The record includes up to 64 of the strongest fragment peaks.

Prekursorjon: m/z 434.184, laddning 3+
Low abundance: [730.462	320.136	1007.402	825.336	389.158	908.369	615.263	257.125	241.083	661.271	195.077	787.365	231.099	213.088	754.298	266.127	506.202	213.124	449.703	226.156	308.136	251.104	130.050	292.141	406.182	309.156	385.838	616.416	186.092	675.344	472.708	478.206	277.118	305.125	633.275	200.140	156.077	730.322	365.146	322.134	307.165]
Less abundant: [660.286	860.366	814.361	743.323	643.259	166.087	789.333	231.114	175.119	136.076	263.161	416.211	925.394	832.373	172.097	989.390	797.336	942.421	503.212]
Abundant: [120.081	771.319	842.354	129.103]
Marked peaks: immonium F 120.081 | y1 166.087 | a2 231.099 | b2-H2O 241.083 | internal QH 266.127 | y2-NH3 277.118 | b5-H2O 2+ 322.134 | b4-H2O 506.202 | a5 633.275 | b5-H2O 643.259 | b5 661.271 | b6-H2O 771.319 | b6 789.333 | a7 832.373 | b7-H2O 842.354 | b7 860.366 | b8-H2O 989.390 | b8 1007.402
Proposed peptide: EEQHHQAM[Oxidation]QF
Confidence: very high, 99%
Next best: none found
PTMs: oxidation on M8
Elemental formula: C54H77N17O19S
Calculated mass: 1299.5302 Da
Intensity explained: 49%

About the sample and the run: Derived from Homo sapiens. Sample details: material: lung tumor tissue; clinical group: non-small cell lung carcinoma; extract: MHC class I immunoprecipitation (W6/32), eluted peptides. The peptides were analyzed without enzymatic digestion. Which instrument? orbitrap.